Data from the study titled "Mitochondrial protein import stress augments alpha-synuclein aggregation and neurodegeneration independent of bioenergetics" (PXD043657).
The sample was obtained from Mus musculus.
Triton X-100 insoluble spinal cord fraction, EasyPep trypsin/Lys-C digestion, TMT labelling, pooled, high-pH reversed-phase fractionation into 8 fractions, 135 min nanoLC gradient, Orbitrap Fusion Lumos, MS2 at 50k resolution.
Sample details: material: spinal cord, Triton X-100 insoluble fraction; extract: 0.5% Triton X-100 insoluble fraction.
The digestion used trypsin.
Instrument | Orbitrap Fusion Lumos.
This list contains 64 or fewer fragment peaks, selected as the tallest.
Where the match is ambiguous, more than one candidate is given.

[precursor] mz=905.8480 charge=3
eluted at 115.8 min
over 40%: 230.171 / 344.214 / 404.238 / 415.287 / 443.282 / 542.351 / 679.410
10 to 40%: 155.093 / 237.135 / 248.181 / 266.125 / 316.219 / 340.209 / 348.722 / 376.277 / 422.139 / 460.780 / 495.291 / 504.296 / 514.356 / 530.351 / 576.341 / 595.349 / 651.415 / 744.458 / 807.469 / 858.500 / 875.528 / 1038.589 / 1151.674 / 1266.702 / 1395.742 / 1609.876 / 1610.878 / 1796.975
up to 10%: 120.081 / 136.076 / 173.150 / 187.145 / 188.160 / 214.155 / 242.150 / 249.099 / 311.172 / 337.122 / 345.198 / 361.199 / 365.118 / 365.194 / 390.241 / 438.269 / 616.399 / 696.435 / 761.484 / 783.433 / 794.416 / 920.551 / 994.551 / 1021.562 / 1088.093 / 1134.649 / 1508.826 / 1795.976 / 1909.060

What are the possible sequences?
(tmt)-NVVHQLSVTLEDLYNGATRK(tmt) (almost certain)

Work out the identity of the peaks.
376.277 = y1; 761.484 = y5; 875.528 = y6; 438.269 = y6++; 1038.589 = y7; 1151.674 = y8; 576.341 = y8++; 1266.702 = y9; 1395.742 = y10; 1508.826 = y11; 1609.876 = y12; 1795.976 = y14; 1909.060 = y15; 344.214 = b1; 443.282 = b2; 542.351 = b3; 679.410 = b4; 340.209 = b4++; 807.469 = b5; 404.238 = b5++; 920.551 = b6; 460.780 = b6++; 504.296 = b7++; 616.399 = y3-NH3; 744.458 = y5-NH3; 858.500 = y6-NH3; 1021.562 = y7-NH3; 1134.649 = y8-NH3; 495.291 = b7-H2O++; 595.349 = b9-H2O++; 316.219 = a1; 415.287 = a2; 514.356 = a3; 651.415 = a4; 214.155 = QL-CO internal; 237.135 = VH internal; 242.150 = QL internal; 266.125 = HQ internal; 365.194 = VHQ internal; 136.076 = immonium Y; 230.171 = cleaved tag; 1610.878 = y12 isotope; 1796.975 = y14 isotope